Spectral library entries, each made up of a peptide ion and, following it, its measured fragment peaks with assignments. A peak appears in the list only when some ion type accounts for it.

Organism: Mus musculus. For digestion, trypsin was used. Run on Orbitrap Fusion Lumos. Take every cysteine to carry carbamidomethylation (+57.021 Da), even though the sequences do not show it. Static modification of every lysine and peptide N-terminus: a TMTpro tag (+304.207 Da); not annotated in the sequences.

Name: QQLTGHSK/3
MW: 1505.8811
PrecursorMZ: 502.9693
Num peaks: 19
101.072 12 immonium Q
110.072 100 immonium H
167.093 12 int. GH-CO
195.089 7 int. GH
225.099 6 int. HS
305.216 14 whole tag
338.212 7 y3(2+)
405.282 6 a1
433.275 49 b1
451.323 22 y1
533.339 8 a2
538.355 52 y2
561.334 53 b2
646.425 8 a3
674.417 15 b3
732.437 14 y4
775.472 12 b4
815.467 4 b5-NH3
832.487 18 b5
Reliability: almost certain

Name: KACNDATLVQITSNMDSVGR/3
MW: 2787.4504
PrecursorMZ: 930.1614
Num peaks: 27
175.120 22 y1
232.141 12 y2
305.216 9 whole tag
369.263 12 b1(2+)
418.242 85 y4
533.271 11 y5
599.333 85 b5(2+)
634.852 54 b6(2+)
676.370 43 b7-H2O(2+)
685.376 100 b7(2+)
732.912 19 b8-H2O(2+)
737.522 9 b1
741.919 51 b8(2+)
761.326 8 y7-NH3
778.351 11 y7
791.453 24 b9(2+)
855.484 14 b10(2+)
865.386 28 y8
966.435 63 y9
1079.519 42 y10
1190.562 21 y11-NH3
1207.581 46 y11
1306.644 31 y12
1419.738 12 y13
1520.768 9 y14
1591.810 13 y15
1592.821 15 y15 M+1
Reliability: almost certain

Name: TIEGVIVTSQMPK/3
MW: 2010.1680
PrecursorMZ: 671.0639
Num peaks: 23
101.071 9 immonium Q
102.056 3 immonium E
171.076 3 int. TS-H2O
173.130 3 int. VT-CO
189.088 4 int. TS
201.125 8 int. VT
213.160 4 int. VI
216.098 6 int. SQ
274.691 10 y2(2+)
305.216 8 whole tag
317.147 3 int. TSQ
406.264 8 b1
451.323 21 y1
519.349 9 b2
548.376 98 y2
648.392 12 b3
679.414 9 y3
705.413 63 b4
776.488 18 a5
790.451 3 y4-NH3
804.482 100 b5
917.566 39 b6
1016.633 8 b7
Reliability: almost certain